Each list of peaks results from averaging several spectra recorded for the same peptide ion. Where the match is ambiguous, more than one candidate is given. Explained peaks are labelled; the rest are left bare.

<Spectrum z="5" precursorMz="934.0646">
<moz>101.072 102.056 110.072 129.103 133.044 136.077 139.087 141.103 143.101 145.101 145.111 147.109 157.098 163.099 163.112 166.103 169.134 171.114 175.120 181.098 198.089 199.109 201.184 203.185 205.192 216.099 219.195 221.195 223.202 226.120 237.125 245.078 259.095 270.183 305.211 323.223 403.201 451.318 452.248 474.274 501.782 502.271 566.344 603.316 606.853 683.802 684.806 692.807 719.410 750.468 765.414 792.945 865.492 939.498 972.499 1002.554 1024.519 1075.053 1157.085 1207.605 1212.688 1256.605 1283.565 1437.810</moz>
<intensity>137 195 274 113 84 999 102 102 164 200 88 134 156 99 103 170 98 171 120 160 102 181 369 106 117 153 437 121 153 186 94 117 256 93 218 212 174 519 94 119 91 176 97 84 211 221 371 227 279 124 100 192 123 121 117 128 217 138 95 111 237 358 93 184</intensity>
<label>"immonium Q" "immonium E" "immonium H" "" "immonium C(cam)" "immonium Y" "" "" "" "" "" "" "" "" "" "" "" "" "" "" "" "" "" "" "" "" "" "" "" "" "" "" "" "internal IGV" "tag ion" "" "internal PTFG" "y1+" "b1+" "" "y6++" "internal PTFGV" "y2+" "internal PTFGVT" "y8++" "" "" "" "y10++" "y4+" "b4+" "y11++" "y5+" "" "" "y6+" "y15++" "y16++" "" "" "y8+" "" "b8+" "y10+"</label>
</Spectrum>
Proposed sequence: [iTRAQ8plex]-M[Oxidation]IEAC[Carbamidomethyl]DENTIGVVPTFGVTYTGNYEFPQPLHDALDK[iTRAQ8plex], high, 90%
PTMs: an iTRAQ 8-plex tag on the N-terminus, oxidation on M1, carbamidomethylation on C5 and an iTRAQ 8-plex tag on K36
Explained intensity: 45%

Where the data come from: The sample is from Escherichia coli. Fragmentation was carried out by HCD.